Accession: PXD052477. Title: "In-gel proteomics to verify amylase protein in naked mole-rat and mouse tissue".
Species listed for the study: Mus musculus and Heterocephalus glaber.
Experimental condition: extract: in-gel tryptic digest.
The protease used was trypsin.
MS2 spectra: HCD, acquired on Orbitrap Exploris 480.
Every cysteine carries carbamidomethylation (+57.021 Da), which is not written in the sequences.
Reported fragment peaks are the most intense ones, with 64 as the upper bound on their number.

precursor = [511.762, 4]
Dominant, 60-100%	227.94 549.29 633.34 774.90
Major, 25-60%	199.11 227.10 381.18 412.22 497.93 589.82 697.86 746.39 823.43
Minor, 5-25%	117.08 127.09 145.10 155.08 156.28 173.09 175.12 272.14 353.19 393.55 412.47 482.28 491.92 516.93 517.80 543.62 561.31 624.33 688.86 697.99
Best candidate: ATPEPGPESGSAPRGEHIVR
Confidence: near certain, 99%
Could also be: nothing close
Calculated mass: 2043.0134 Da; Cleavages seen: 11 of 19; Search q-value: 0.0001; Precursor neutral mass: 2043.019 Da
Matched peaks: 145.10 [a2] | 155.08 [b2-18] | 173.09 [b2] | 175.12 [y1] | 199.11 [internal TP] | 227.10 [internal PE] | 381.18 [b4-18] | 393.55 [y11^3+] | 482.28 [y8^2+] | 497.93 [y14^3+] | 516.93 [y15^3+] | 517.80 [y9^2+] | 549.29 [y16^3+] | 561.31 [y10^2+] | 589.82 [y11^2+] | 624.33 [y12-18^2+] | 633.34 [y12^2+] | 688.86 [y13-18^2+] | 697.86 [y13^2+] | 746.39 [y14^2+] | 774.90 [y15^2+] | 823.43 [y16^2+]